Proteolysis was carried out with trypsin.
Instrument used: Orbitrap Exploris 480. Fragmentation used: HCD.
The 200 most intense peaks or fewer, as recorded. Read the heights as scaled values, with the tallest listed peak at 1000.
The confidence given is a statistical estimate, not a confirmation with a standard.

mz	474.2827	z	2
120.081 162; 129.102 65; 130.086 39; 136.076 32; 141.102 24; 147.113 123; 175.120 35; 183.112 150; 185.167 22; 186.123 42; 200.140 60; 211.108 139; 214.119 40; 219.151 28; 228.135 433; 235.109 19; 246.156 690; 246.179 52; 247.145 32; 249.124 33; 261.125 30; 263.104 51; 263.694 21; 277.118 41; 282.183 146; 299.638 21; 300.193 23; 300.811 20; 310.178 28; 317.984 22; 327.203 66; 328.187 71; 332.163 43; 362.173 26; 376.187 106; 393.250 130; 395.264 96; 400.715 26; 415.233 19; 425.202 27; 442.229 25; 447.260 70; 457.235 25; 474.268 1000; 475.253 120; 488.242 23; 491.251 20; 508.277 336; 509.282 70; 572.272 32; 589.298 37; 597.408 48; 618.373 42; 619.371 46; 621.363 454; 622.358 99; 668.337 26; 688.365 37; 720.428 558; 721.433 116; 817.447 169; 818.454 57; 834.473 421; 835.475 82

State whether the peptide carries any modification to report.
No.

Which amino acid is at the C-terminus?
It is lysine (K).

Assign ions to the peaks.
147.11	y1 +K
246.18	y2 +V
393.25	y3 +F
508.28	y4 +D
621.36	y5 +L
720.43	y6 +V
834.47	y7 +N
228.14	b2 +LN
327.20	b3 +V
129.10	y1-18
130.09	y1-17
491.25	y4-17
817.45	y7-17
211.11	b2-17
310.18	b3-17
200.14	a2
186.12	int NV-28
214.12	int NV
219.15	int FV-28
235.11	int DF-28
247.15	int FV
263.10	int DF
328.19	int VLD
362.17	int DFV
376.19	int LDF
442.23	int NVLD
475.25	int VLDF
120.08	immonium F
509.28	y4+i
721.43	y6+i
818.45	y7-17+i
835.48	y7+i

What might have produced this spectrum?
#1 LNVLDFVK (prob. 0.99)

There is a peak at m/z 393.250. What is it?
m/z 393.250 is identified as y3, representing the last 3 residues (FVK), charge 1+.

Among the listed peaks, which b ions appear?
b2 and b3.

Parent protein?
Proline dehydrogenase (Celly_2975, F0RCR0, Cellulophaga lytica), residues 111 to 118.

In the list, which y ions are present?
y1, y2, y3, y4, y5, y6 and y7.